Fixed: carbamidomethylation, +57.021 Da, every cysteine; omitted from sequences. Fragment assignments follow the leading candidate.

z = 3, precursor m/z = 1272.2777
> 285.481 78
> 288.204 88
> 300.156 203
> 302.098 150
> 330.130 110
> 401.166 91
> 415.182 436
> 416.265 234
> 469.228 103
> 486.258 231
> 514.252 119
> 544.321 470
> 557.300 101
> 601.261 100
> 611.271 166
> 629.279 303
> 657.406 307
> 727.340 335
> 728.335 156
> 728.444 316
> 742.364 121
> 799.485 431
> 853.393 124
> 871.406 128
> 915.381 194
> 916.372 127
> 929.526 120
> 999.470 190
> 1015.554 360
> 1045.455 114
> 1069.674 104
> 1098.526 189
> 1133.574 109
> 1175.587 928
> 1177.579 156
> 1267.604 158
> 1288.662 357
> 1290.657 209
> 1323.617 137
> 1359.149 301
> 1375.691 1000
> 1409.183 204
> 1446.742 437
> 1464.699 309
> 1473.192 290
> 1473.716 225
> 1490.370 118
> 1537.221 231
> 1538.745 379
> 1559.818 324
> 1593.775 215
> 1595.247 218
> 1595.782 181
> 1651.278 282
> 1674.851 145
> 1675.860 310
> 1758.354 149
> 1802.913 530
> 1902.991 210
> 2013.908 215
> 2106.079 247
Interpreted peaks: 288.204 is y2; 416.265 is y3; 544.321 is y4; 657.406 is y5; 728.444 is y6; 799.485 is y7; 1015.554 is y9; 1175.587 is y10; 1288.662 is y11; 1375.691 is y12; 1446.742 is y13; 1559.818 is y14; 1674.851 is y15; 1802.913 is y17; 2106.079 is y20; 1323.617 is y24 2+; 1359.149 is y25 2+; 1537.221 is y28 2+; 1593.775 is y29 2+; 1651.278 is y30 2+; 1758.354 is y32 2+; 300.156 is b3; 415.182 is b4; 514.252 is b5; 629.279 is b6; 742.364 is b7; 871.406 is b8; 999.470 is b9; 1098.526 is b10; 611.271 is b6-H2O; 853.393 is b8-H2O; 486.258 is a5; 302.098 is internal GED; 330.130 is internal DVD; 401.166 is internal GEDV
Call: LGEDVDLEQVANECHGFVGADLASLCSEAAIQQIR (99%)
Elemental formula: C160H256N46O58S2 | Calculated monoisotopic mass: 3813.7938 Da | Precursor error: +4.6 ppm | Backbone bonds with an ion: 24 of 34

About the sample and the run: Proteins were digested with trypsin. Fragmentation = HCD.